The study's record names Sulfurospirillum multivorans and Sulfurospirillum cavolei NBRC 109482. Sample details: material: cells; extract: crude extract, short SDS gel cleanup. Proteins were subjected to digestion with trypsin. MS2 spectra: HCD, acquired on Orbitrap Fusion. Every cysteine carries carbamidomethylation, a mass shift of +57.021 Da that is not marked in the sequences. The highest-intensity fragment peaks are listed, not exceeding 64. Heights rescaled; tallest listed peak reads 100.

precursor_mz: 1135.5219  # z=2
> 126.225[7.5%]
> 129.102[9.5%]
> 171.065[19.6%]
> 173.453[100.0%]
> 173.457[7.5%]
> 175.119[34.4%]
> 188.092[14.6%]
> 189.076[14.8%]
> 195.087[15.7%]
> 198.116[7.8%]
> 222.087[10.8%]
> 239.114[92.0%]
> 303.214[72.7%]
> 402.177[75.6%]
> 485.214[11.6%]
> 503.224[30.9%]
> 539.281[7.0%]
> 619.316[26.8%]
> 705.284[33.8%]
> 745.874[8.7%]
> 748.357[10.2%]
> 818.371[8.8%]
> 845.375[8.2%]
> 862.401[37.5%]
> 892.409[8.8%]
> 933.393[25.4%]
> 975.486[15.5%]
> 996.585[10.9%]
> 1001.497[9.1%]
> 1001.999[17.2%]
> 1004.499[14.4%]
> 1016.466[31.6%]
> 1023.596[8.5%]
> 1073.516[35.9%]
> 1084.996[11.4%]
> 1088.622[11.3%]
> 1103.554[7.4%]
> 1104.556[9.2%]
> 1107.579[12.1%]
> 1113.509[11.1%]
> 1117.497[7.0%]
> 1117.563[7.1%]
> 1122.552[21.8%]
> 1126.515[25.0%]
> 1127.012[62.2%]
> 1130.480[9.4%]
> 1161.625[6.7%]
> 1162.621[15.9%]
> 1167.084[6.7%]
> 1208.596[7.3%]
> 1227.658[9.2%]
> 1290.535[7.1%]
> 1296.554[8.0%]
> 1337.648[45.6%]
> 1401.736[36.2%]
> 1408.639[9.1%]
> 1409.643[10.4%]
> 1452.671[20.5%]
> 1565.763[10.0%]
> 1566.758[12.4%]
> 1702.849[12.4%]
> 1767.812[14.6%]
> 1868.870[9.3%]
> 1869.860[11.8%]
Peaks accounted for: y1 +R 175.119 | y2 +K 303.214 | y5 +SND 619.316 | y6 +E 748.357 | y7 +N 862.401 | y8 +I 975.486 | y9 +F 1122.552 | y11 +SQ 1337.648 | y12 +D 1452.671 | y13 +I 1565.763 | y15 +SD 1767.812 | y16 +T 1868.870 | y17 2+ +Y 1016.466 | y18 2+ +H 1084.996 | b2 +TH 239.114 | b3 +Y 402.177 | b4 +T 503.224 | b6 +SD 705.284 | b7 +I 818.371 | b8 +D 933.393 | b12 1408.639 | y7-NH3 845.375 | b4-H2O 485.214 | b10-H2O 1130.480 | parent-H2O 2+ 1126.515 | parent-NH3 2+ 1127.012 | b12 iso1 1409.643 | y13 iso1 1566.758 | y16 iso1 1869.860
Possible peptides:
1. THYTSDIDSQFINESNDKR: 99%
PTMs: none | Share of listed intensity explained: 61% | Backbone bonds with an ion: 14 of 18 | Source protein: PhoH family protein (SMUL_2614, A0AA86E0E3) | Location: 96-114 | Order not fixed by the main ion series: S5-D6, S9-Q10, S15-D17